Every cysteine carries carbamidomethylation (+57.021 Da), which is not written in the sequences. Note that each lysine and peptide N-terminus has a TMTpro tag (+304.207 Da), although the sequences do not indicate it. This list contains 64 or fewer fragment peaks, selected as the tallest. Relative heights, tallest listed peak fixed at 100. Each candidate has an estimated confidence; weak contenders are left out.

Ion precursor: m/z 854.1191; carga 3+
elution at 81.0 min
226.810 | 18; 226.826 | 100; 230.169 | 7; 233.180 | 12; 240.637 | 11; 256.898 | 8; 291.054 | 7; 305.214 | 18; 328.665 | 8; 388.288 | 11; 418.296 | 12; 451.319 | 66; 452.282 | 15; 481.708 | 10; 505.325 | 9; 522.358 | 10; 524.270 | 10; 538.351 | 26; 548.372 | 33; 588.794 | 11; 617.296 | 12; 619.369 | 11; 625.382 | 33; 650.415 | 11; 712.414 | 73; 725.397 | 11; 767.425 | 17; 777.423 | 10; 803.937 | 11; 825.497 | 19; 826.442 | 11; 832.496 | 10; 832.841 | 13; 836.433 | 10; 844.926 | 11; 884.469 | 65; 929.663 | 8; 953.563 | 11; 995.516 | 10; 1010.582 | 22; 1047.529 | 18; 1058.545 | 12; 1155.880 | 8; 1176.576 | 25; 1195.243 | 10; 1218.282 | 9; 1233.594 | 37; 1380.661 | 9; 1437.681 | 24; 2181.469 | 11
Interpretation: SITYDYEGFGIGGAISSSK (confidence 0.99)
Chemical formula: C103[13C]14H180N22[15N]4O37; Theoretical neutral mass: 2559.3354 Da; Matched intensity: 48%; Specificity: one end was not made by the enzyme
Matched peaks: cleaved tag 305.214, y1 451.319, b2 505.325, y2 538.351, y3 625.382, y4 712.414, y5 825.497, b5 884.469, y7 953.563, y8 1010.582, b6 1047.529, b7 1176.576, b8 1233.594, b9 1380.661, b10 1437.681

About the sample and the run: The protease used was trypsin. The instrument in this experiment was Orbitrap Fusion Lumos.